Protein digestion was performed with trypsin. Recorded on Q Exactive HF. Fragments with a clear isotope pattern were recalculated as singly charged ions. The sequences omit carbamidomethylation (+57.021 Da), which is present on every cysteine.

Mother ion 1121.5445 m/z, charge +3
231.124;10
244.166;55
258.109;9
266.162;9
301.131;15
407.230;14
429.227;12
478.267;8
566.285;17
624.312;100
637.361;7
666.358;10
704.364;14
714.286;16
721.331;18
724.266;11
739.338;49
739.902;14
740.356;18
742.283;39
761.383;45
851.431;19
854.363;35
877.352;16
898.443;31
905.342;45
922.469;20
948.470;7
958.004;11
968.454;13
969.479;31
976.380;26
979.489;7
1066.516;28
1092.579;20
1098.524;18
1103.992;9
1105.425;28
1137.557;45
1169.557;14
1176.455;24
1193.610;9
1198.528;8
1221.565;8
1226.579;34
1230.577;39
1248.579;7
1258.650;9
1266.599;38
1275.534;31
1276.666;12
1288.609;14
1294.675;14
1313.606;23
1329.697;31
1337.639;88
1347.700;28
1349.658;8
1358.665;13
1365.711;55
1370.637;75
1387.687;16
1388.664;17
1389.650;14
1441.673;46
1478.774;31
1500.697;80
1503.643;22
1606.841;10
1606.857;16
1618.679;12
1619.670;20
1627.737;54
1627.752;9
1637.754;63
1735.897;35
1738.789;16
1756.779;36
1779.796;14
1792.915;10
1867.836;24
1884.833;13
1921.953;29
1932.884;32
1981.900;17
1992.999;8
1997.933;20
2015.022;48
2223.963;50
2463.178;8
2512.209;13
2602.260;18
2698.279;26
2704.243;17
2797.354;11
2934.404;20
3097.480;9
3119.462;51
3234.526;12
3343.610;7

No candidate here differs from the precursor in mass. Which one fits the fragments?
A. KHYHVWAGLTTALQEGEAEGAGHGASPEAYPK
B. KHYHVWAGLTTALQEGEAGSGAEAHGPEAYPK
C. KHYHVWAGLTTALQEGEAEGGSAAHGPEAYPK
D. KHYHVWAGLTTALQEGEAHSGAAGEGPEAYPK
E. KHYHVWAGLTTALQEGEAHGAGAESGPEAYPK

B; KHYHVWAGLTTALQEGEAGSGAEAHGPEAYPK.

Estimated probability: 99%
Peaks accounted for: 244.166 (y2) | 407.230 (y3) | 478.267 (y4) | 704.364 (y6) | 761.383 (y7) | 898.443 (y8) | 969.479 (y9) | 1098.524 (y10) | 1169.557 (y11) | 1226.579 (y12) | 1313.606 (y13) | 1370.637 (y14) | 1441.673 (y15) | 721.331 (y15^2+) | 1627.737 (y17) | 1756.779 (y18) | 1884.833 (y19) | 1997.933 (y20) | 2512.209 (y26) | 2698.279 (y27) | 1349.658 (y27^2+) | 2797.354 (y28) | 2934.404 (y29) | 3097.480 (y30) | 3234.526 (y31) | 266.162 (b2) | 429.227 (b3) | 566.285 (b4) | 851.431 (b6) | 922.469 (b7) | 979.489 (b8) | 1092.579 (b9) | 1193.610 (b10) | 1294.675 (b11) | 1365.711 (b12) | 739.902 (b13^2+) | 1606.841 (b14) | 1735.897 (b15) | 1792.915 (b16) | 1921.953 (b17) | 1992.999 (b18) | 2602.260 (b25) | 3119.462 (b30) | 231.124 (y4-NH3^2+) | 1738.789 (y18-H2O) | 1276.666 (b11-H2O) | 1347.700 (b12-H2O) | 258.109 (QE internal) | 301.131 (HY internal)